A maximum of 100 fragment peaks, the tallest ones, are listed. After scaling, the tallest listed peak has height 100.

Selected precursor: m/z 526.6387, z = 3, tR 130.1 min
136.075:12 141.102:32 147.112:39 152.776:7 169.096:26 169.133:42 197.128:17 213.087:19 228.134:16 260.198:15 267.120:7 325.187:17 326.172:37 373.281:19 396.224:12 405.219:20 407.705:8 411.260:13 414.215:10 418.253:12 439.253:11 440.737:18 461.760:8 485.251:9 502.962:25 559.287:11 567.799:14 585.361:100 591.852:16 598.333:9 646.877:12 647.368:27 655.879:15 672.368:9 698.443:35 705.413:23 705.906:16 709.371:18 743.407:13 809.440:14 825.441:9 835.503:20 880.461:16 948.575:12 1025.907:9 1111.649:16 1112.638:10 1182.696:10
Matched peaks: Imm-Y at 136.075, a2 at 141.102, y1 at 147.112, b2 at 169.096, internal-PV-CO at 169.133, internal-PV at 197.128, internal-PD at 213.087, internal-VQ at 228.134, y2 at 260.198, internal-PVQ at 325.187, internal-IPD at 326.172, y3 at 373.281, b4 at 396.224, internal-YLH at 414.215, y7 2+ at 418.253, internal-IPDI at 439.253, b8 2+ at 440.737, internal-AYLH at 485.251, y13 3+ at 502.962, internal-PVQAY at 559.287, y5 at 585.361, y10 2+ at 591.852, y11-H2O 2+ at 646.877, y11-NH3 2+ at 647.368, y11 2+ at 655.879, internal-PVQAYL at 672.368, y6 at 698.443, y12 2+ at 705.413, b7 at 743.407, y7 at 835.503, b8 at 880.461, y8 at 948.575, y9 at 1111.649, y10 at 1182.696
Match: APVQAYLHIPDIIK - 0.99
Molecular formula: C75H120N18O19
Theoretical neutral mass: 1576.8977 Da
Precursor error: -2.2 ppm
Bond coverage: 12 of 13
Source protein: Pyruvate carboxylase, mitochondrial (PC, P11498)
Protein positions: 91-104
Taxon: Homo sapiens
Neutral mass: 1576.894 Da
Termini: one end was not made by the enzyme

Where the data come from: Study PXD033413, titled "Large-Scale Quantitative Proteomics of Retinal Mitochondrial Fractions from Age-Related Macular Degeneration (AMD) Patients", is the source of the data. The biological source of the sample is Homo sapiens. Sample conditions: material: retinal pigment epithelium, organelle-enriched fraction; clinical group: early AMD (Minnesota Grading System stage 2). The proteins were cleaved with trypsin. Which instrument? Orbitrap Fusion Lumos.